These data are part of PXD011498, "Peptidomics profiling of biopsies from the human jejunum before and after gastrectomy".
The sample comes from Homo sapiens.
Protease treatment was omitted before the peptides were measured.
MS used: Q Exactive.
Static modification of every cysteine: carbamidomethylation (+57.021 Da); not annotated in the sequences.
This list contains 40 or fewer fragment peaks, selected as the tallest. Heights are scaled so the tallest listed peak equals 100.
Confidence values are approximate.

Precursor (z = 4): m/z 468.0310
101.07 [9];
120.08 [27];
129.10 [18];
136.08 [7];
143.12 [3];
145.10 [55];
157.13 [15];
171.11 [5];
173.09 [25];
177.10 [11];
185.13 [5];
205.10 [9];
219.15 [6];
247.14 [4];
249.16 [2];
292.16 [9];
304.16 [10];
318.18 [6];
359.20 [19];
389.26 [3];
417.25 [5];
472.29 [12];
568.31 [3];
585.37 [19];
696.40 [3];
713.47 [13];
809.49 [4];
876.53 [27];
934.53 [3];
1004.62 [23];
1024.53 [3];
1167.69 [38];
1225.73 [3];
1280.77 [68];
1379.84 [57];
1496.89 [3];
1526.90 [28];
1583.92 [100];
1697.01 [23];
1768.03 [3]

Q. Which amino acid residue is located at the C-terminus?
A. S, that is, serine.

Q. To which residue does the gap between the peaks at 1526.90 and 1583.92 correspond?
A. The residue mass of glycine (G) is 57.02, which matches the gap of 57.02.

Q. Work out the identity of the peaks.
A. y13 = 1583.92, y10 = 1280.77, y11 = 1379.84, a2 = 145.10, y9 = 1167.69, y12 = 1526.90, y7 = 876.53, imm(F) = 120.08, b2 = 173.09, y14 = 1697.01, y8 = 1004.62, y3 = 359.20, y5 = 585.37, AL-CO internal = 157.13, y6 = 713.47, y4 = 472.29, GF-CO internal = 177.10, GFV internal = 304.16, YK internal = 292.16, GF internal = 205.10, imm(Y) = 136.08, LGF internal = 318.18, FV-CO internal = 219.15, LG internal = 171.11, AL internal = 185.13, LGFV internal = 417.25, FV internal = 247.14, LYKY internal = 568.31, y15 = 1768.03, LG-CO internal = 143.12

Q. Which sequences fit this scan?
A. TALGFVLYKYKLLPRS (99%)

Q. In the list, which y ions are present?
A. y3, y4, y5, y6, y7, y8, y9, y10, y11, y12, y13, y14 and y15.